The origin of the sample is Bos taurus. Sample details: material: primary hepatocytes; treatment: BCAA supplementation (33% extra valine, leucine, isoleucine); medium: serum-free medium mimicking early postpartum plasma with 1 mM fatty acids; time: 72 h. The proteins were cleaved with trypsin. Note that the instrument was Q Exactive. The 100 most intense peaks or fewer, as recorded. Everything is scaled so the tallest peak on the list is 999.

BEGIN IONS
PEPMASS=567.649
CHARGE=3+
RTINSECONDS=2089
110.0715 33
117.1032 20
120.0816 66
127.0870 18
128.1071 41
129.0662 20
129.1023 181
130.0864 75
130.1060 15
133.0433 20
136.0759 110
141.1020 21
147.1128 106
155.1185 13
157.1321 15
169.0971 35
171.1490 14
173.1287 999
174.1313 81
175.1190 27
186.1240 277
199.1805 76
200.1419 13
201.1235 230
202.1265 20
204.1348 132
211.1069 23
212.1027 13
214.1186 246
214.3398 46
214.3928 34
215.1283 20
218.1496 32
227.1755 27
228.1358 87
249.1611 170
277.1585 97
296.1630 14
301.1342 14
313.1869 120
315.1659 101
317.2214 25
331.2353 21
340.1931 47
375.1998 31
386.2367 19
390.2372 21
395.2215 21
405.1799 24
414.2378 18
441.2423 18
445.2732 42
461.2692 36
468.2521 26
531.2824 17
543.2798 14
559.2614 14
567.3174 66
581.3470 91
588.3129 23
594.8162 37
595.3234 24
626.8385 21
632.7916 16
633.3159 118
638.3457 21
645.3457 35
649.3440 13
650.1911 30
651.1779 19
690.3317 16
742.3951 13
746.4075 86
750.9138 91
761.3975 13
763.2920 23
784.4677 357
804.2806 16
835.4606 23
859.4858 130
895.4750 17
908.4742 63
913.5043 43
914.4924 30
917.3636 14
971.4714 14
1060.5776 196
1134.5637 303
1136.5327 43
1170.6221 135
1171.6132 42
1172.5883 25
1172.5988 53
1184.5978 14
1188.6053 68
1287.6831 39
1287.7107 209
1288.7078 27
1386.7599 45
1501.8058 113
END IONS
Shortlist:
1) TVNVVQFEPNKGAIGK (0.99)
Mods: none | Molecular formula: C76H125N21O23 | Bond coverage: 11 of 15 | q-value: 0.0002 | Neutral mass: 1699.925 Da
Identified fragments:
- y1, 147.11
- y2, 204.13
- y3, 317.22
- y5, 445.27
- y8, 784.47
- y9, 913.50
- y10, 1060.58
- y11^2, 594.82
- y12, 1287.71
- y13, 1386.76
- y14^2, 750.91
- b2, 201.12
- b3, 315.17
- b4, 414.24
- y1-H2O, 129.10
- y1-NH3, 130.09
- y2-H2O, 186.12
- y11-H2O, 1170.62
- y14-NH3^2, 742.40
- a2, 173.13
- a4, 386.24
- internal GA, 129.07
- internal PN, 212.10
- internal VN, 214.12
- internal VQ, 228.14
- internal VNV, 313.19
- internal VQF, 375.20
- internal QFE, 405.18
- internal NVVQ, 441.24
- immonium F, 120.08
- y1-H2O iso1, 130.11
- a2 iso1, 174.13
- b2 iso1, 202.13
- y11^2 iso1, 595.32
- y12 iso1, 1288.71